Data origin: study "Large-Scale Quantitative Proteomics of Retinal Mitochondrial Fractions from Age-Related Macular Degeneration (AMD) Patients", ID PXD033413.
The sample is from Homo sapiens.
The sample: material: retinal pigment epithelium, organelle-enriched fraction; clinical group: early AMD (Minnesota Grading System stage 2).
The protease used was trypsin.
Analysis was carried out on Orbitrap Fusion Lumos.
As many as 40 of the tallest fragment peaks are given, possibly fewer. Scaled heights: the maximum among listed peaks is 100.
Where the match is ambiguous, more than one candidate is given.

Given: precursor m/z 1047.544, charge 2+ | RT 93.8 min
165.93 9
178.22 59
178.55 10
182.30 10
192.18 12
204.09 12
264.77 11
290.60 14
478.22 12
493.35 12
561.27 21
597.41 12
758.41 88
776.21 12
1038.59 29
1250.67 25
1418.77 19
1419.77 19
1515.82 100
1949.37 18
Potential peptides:
1) TGFTATPPAPDSPQEPLVLR, probability 90%
Mods: none | Cleavages seen: 6 of 19 | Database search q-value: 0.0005 | Protein match: Transmembrane and ubiquitin-like domain-containing protein 1 (TMUB1, Q9BVT8) | Position in protein: 87-106 | Measured neutral mass: 2093.073 Da
Peaks accounted for: 1515.82 = y14 | 758.41 = y14²⁺ | 1038.59 = y9 | 1250.67 = y11 | 561.27 = b6-H2O | 1419.77 = y13+i | 1418.77 = y13 | 478.22 = b5 | 597.41 = y5